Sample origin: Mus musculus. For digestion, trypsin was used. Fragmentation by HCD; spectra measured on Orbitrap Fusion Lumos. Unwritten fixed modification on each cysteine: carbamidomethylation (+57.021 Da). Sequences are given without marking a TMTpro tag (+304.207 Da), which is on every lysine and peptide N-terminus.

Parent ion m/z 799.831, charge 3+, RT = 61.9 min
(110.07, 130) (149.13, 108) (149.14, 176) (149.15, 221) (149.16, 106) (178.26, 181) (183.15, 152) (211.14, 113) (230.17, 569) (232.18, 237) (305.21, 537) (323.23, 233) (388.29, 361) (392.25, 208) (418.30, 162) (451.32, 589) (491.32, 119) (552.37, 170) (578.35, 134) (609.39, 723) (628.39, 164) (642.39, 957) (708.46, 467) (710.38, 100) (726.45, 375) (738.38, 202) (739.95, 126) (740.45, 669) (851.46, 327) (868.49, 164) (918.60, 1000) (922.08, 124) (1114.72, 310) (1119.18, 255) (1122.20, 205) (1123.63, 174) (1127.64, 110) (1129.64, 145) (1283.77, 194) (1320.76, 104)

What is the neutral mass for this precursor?
Neutral mass = 3 × (m/z − 1.00728) = 2396.471 Da.

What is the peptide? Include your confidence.
SVSCLKPVPIVGTK
Reliability: firm, 99%

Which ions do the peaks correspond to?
[(183.15, "int(PI-CO)"), (211.14, "int(PI)"), (305.21, "intact tag"), (392.25, "b1"), (451.32, "y1"), (491.32, "b2"), (552.37, "y2"), (578.35, "b3"), (609.39, "y3"), (642.39, "b6++"), (708.46, "y4"), (710.38, "a4"), (738.38, "b4"), (740.45, "b8++"), (851.46, "b5"), (918.60, "y6"), (1114.72, "y8"), (1283.77, "b6")]

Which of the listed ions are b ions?
b1, b2, b3, b4, b5, b6 and b8.